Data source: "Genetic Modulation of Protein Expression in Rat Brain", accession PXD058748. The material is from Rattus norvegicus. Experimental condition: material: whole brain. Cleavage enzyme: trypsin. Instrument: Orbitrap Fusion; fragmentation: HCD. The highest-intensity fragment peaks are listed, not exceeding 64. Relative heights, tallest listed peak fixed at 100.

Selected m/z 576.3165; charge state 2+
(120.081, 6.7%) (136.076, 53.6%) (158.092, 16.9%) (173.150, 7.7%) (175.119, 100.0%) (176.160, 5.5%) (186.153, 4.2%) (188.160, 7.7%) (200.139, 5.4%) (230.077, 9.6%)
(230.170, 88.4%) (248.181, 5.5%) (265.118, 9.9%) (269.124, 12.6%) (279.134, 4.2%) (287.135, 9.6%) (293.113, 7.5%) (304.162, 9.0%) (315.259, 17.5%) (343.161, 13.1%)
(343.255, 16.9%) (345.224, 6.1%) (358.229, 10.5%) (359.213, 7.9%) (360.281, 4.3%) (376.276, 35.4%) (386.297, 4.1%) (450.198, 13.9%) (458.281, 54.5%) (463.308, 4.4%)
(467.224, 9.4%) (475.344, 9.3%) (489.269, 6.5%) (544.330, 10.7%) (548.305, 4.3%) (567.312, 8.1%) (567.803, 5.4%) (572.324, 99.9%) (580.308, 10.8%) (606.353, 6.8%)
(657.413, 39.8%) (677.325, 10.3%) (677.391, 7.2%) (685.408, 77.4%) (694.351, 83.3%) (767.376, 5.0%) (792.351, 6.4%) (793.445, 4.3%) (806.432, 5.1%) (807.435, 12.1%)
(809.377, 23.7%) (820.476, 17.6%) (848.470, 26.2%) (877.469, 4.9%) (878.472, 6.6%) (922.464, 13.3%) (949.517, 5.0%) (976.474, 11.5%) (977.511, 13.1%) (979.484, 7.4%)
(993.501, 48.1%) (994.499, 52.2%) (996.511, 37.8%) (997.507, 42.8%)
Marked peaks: 175.119 -> y1, 304.162 -> y2, 467.224 -> y3, 580.308 -> y4, 694.351 -> y5, 809.377 -> y6, 343.255 -> b1, 458.281 -> b2, 572.324 -> b3, 685.408 -> b4, 848.470 -> b5, 977.511 -> b6, 158.092 -> y1-NH3, 287.135 -> y2-NH3, 450.198 -> y3-NH3, 677.325 -> y5-NH3, 792.351 -> y6-NH3, 315.259 -> a1, 544.330 -> a3, 657.413 -> a4, 820.476 -> a5, 949.517 -> a6, 567.312 -> p-H2O^2+, 567.803 -> p-NH3^2+, 230.077 -> internal DN, 265.118 -> internal YE-CO, 293.113 -> internal YE, 343.161 -> internal DNL, 136.076 -> immonium Y, 230.170 -> whole tag
Peptide call: (tmt)-IDNLYER (almost certain)
Mods: a TMT 6/10/11-plex tag on the N-terminus | Precursor error: -0.1 ppm | Matched intensity: 68% | From protein: SLIT-ROBO Rho GTPase-activating protein 1 (Srgap1, F1M287) | Residues: 606-612 | Species: Rattus norvegicus | Measured neutral mass: 1150.618 Da